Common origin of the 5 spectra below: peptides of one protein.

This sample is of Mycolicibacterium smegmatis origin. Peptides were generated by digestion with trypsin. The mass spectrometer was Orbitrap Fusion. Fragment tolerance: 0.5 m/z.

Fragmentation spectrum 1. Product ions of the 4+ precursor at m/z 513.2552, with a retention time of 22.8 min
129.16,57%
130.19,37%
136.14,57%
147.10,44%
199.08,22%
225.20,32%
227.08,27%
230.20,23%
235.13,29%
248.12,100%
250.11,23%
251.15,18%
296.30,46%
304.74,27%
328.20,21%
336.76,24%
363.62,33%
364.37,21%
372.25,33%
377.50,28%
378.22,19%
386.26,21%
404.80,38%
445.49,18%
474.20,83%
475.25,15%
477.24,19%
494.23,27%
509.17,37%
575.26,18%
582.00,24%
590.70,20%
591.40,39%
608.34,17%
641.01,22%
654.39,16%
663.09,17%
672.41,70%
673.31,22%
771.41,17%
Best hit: KDIHNYVEQNHPTPETK
Assignment confidence: 99%
Other possibilities: nothing close
Peaks accounted for: 147.10: y1, 248.12: y2, 474.20: y4, 575.26: y5, 672.41: y6, 336.76: y6++, 590.70: y10++, 494.23: b4, 608.34: b5, 304.74: b5++, 771.41: b6, 386.26: b6++, 129.16: y1-H2O, 230.20: y2-H2O, 654.39: y6-H2O, 227.08: b2-NH3, 477.24: b4-NH3, 136.14: immonium Y, 475.25: y4 iso1, 673.31: y6 iso1

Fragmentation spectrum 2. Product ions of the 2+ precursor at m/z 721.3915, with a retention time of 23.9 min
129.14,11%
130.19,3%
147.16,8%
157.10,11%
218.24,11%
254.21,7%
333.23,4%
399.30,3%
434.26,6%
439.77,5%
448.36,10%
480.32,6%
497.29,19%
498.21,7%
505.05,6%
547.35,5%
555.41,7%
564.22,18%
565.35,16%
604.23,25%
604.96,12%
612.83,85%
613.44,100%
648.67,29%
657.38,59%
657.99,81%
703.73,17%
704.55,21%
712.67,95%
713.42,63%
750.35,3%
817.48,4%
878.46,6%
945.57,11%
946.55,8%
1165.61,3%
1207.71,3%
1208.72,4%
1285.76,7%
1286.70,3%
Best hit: RPQDRIELTDAK
Assignment confidence: 99%
Other possibilities: nothing close
Peaks accounted for: 147.16: y1, 218.24: y2, 333.23: y3, 434.26: y4, 547.35: y5, 945.57: y8, 1285.76: y11, 254.21: b2, 497.29: b4, 448.36: b7++, 505.05: b8++, 555.41: b9++, 612.83: b10++, 648.67: b11++, 480.32: b4-NH3, 878.46: b7-NH3, 1207.71: b10-NH3, 129.14: a1 or y1-H2O, 712.67: parent-H2O++, 498.21: b4 iso1, 946.55: y8 iso1, 1286.70: y11 iso1

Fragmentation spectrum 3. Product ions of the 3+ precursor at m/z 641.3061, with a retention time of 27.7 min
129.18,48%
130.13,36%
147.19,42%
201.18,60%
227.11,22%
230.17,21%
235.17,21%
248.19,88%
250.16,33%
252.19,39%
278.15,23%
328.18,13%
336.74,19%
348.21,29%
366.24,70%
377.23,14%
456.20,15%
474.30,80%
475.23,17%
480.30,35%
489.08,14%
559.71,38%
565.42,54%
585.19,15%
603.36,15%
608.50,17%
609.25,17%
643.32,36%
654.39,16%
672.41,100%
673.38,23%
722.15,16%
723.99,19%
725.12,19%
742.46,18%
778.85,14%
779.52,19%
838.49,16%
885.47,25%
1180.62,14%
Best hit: DIHNYVEQNHPTPETK
Assignment confidence: 99%
Other possibilities: nothing close
Peaks accounted for: 147.19: y1, 248.19: y2, 377.23: y3, 474.30: y4, 672.41: y6, 336.74: y6++, 1180.62: y10, 722.15: y12++, 778.85: y13++, 565.42: y14+++, 603.36: y15+++, 366.24: b3, 480.30: b4, 643.32: b5, 742.46: b6, 725.12: b12++, 129.18: y1-H2O, 230.17: y2-H2O, 456.20: y4-H2O, 654.39: y6-H2O, 348.21: b3-H2O, 201.18: a2, 475.23: y4 iso1, 673.38: y6 iso1

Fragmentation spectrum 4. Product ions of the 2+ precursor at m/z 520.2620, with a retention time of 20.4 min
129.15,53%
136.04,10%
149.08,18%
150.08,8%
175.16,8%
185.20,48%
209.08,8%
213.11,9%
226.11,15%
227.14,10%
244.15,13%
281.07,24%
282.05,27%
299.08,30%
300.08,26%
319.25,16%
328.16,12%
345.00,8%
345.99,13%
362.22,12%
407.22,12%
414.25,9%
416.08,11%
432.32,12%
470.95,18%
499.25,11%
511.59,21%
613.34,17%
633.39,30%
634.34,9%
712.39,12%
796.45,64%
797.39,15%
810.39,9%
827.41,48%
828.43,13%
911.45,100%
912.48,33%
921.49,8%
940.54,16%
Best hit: KDYNSLGSR
Assignment confidence: 99%
Other possibilities: nothing close
Peaks accounted for: 175.16: y1, 319.25: y3, 432.32: y4, 633.39: y6, 796.45: y7, 911.45: y8, 244.15: b2, 407.22: b3, 414.25: y4-H2O, 226.11: b2-H2O, 511.59: parent-H2O++, 136.04: immonium Y, 634.34: y6 iso1, 797.39: y7 iso1, 912.48: y8 iso1

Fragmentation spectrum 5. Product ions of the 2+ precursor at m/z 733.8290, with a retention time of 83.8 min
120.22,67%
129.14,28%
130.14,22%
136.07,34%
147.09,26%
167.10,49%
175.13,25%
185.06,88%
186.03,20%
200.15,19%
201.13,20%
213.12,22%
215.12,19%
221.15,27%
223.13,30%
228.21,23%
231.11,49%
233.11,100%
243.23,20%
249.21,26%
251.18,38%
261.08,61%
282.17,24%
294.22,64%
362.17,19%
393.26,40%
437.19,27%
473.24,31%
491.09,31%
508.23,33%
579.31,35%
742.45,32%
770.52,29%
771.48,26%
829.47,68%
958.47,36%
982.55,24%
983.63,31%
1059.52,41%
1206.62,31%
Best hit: EMFTESYADVFK
Assignment confidence: 99%
Other possibilities: nothing close
Peaks accounted for: 147.09: y1, 294.22: y2, 393.26: y3, 508.23: y4, 579.31: y5, 742.45: y6, 829.47: y7, 958.47: y8, 1059.52: y9, 1206.62: y10, 261.08: b2, 129.14: y1-H2O, 243.23: b2-H2O, 233.11: a2, 120.22: immonium F, 136.07: immonium Y

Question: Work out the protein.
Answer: Aconitate hydratase A (acnA, A0QX20).

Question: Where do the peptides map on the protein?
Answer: RPQDRIELTDAK (378-389), KDIHNYVEQNHPTPETK (394-410), DIHNYVEQNHPTPETK (395-410), EMFTESYADVFK (648-659), KDYNSLGSR (745-753).

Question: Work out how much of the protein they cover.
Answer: Coverage by residue: 50 of 943 (5%).